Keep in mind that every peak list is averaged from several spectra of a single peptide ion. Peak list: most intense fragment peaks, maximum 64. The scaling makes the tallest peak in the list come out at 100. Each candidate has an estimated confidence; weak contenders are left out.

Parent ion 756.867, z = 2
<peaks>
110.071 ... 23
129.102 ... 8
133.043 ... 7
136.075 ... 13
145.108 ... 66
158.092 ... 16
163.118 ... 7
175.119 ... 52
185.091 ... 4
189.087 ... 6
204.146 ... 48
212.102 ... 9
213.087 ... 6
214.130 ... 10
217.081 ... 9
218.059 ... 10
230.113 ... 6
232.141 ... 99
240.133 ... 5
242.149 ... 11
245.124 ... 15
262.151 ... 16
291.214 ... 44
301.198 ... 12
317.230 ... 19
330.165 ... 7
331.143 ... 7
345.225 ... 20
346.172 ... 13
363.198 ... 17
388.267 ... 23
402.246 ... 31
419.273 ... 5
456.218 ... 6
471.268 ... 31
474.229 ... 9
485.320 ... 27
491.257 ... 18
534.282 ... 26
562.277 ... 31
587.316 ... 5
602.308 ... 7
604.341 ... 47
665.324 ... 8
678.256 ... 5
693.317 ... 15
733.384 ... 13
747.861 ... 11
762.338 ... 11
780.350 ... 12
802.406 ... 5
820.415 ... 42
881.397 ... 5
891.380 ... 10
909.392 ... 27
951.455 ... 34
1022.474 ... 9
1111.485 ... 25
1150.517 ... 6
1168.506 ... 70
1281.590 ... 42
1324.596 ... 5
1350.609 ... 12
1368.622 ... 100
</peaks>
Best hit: (+144.10)-SLGC(+57.02)MSELQTSR, high, 99%
Molecular formula: C57[13C]3H105N18[15N]O22S2
Matched intensity: 73%
Cleavages seen: 11 of 11
Residues whose order the peaks leave open: none
Peak assignments: y1 (175.119) | y2 (262.151) | y3 (363.198) | y4 (491.257) | y5 (604.341) | y6 (733.384) | y7 (820.415) | y8 (951.455) | y9 (1111.485) | y10 (1168.506) | y11 (1281.590) | b1 (232.141) | b2 (345.225) | b3 (402.246) | b4 (562.277) | b5 (693.317) | b6 (780.350) | b7 (909.392) | b8 (1022.474) | y1-17 (158.092) | y2-17 (245.124) | y3-17 (346.172) | y4-17 (474.229) | y5-17 (587.316) | y7-18 (802.406) | b6-18 (762.338) | b7-18 (891.380) | a1 (204.146) | a2 (317.230) | a4 (534.282) | a5 (665.324) | a7 (881.397) | parent-18^2 (747.861) | internal TS (189.087) | internal QT-18 (212.102) | internal SE (217.081) | internal GC(+57.02) (218.059) | internal QT (230.113) | internal LQ (242.149) | internal SEL (330.165) | internal LGC(+57.02) (331.143) | imm C(cam) (133.043) | whole tag (145.108)

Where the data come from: Sample: Plasmodium falciparum. Acquired with HCD fragmentation.